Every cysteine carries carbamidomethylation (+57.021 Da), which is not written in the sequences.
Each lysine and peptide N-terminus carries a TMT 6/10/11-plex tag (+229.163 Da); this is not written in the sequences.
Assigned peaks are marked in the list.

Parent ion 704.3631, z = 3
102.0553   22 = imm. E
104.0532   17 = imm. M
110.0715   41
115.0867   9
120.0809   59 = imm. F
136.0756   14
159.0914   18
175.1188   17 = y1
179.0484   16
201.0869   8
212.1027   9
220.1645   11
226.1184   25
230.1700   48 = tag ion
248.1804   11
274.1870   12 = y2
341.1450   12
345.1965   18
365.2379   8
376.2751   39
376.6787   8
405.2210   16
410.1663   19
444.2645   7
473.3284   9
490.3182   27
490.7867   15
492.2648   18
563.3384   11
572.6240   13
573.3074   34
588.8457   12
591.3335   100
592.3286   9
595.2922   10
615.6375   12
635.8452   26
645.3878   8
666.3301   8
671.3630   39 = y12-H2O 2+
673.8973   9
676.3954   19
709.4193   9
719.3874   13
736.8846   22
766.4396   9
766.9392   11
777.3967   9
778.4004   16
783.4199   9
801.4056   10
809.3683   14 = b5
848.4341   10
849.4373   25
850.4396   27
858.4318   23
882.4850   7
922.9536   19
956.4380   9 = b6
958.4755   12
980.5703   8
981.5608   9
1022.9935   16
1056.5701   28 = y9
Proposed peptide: LM[+15.9949]DM[+15.9949]GFVPNTEIEVVR
Probability correct: 0.90
Close rivals: none
Modifications: oxidation on M2 and oxidation on M4; Backbone bonds with an ion: 5 of 15; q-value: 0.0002; Stretches of unproven order: L1-G5, P8-V14

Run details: The biological material was derived from Oceanidesulfovibrio marinus. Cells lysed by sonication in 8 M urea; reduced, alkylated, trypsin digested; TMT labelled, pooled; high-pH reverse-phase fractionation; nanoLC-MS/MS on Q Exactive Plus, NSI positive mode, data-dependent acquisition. Recorded for this sample: run type: fraction series; strain: CS1; material: cells. Proteins were proteolysed with trypsin. Fragmentation: HCD; instrument: Q Exactive Plus.